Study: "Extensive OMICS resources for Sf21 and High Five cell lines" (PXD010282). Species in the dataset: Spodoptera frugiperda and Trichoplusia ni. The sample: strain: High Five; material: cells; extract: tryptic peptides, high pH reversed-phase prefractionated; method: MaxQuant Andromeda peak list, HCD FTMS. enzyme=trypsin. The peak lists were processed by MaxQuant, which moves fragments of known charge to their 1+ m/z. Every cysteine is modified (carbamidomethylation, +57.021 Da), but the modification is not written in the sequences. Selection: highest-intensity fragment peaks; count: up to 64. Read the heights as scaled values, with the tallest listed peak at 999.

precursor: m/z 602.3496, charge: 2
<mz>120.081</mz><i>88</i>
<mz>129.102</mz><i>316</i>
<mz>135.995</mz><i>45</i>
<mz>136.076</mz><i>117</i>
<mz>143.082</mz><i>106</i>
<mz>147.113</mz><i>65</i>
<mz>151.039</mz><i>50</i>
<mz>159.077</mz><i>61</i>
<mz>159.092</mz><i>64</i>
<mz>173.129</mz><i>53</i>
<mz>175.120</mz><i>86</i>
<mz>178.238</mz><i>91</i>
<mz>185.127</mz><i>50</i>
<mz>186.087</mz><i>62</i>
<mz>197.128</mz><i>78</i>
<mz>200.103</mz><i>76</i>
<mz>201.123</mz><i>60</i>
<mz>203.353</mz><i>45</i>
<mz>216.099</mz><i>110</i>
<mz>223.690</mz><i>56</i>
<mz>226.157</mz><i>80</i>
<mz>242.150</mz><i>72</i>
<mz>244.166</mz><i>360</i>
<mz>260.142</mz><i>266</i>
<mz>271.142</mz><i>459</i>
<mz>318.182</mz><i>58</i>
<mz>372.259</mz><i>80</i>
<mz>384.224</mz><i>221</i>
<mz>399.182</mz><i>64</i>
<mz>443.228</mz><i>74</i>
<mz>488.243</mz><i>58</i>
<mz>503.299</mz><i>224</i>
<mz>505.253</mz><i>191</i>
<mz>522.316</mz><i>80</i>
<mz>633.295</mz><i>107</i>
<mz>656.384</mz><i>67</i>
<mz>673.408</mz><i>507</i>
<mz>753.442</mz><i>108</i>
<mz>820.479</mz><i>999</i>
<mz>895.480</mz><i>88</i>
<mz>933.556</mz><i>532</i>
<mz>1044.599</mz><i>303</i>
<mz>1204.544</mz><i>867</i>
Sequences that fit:
1. AAQLFAVMKPK, very strong, 99%
Modified residues: none
Chemical formula: C56H94N14O13S
Bonds covered: 8 of 10
Measured neutral mass: 1202.685 Da
Explained peaks:
  147.113 y1 +K
  244.166 y2 +P
  372.259 y3 +K
  503.299 y4 +M
  673.408 y6 +AV
  820.479 y7 +F
  933.556 y8 +L
  143.082 b2 +AA
  271.142 b3 +Q
  384.224 b4 +L
  129.102 y1-H2O
  226.157 y2-H2O
  656.384 y6-NH3
  1044.599 y9-NH3
  200.103 internal AQ
  242.150 internal QL
  260.142 internal MK
  318.182 internal FAV
  120.081 F immonium